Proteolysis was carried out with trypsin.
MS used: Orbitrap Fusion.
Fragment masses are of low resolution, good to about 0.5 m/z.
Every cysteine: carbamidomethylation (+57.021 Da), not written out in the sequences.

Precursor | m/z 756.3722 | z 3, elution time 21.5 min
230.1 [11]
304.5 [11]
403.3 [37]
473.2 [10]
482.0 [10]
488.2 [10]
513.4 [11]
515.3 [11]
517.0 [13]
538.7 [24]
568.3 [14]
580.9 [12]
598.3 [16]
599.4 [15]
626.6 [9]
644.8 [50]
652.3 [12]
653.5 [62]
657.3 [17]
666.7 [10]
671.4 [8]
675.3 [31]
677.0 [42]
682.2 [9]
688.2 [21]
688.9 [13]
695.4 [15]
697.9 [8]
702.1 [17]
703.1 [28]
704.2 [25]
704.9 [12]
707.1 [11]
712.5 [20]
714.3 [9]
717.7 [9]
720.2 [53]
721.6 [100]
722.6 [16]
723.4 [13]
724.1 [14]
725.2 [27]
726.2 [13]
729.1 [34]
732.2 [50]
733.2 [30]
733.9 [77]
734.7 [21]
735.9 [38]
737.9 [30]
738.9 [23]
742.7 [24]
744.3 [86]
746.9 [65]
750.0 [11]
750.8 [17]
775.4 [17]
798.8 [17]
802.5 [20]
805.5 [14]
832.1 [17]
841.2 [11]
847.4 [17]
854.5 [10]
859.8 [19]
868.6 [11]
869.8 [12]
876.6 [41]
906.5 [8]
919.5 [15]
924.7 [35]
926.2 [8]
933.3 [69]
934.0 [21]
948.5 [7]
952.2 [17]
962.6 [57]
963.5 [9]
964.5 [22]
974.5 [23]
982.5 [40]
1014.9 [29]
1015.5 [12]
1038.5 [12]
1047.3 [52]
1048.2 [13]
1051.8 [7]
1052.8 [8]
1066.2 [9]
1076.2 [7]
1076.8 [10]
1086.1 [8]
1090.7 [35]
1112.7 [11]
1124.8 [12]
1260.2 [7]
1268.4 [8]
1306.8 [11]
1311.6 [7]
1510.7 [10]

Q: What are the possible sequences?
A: TQVHHAMLGTTQCTNAIVER
Confidence: 0.99

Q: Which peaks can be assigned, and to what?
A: {"b2": 230.1, "y3": 403.3, "y8++": 482.0, "b10++": 538.7, "b12++": 653.5, "b6-NH3": 657.3, "y12++": 675.3, "y13++": 732.2, "precursor-H2O+++": 750.8, "y7": 802.5, "b7": 805.5, "b15-H2O++": 832.1, "b15++": 841.2, "b16++": 876.6, "b17++": 933.3, "y8": 962.6, "y8 isotope": 963.5, "b18++": 982.5, "b19++": 1047.3, "b10": 1076.8, "y9": 1090.7}

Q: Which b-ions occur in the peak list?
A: b2, b7, b10, b12, b15, b16, b17, b18 and b19.

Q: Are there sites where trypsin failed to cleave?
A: Count: 0.

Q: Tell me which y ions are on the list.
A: y3, y7, y8, y9, y12 and y13.

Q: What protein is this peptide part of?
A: Hydantoinase subunit beta (B2M23_18495, A0AAC9QX48), residues 56 to 75.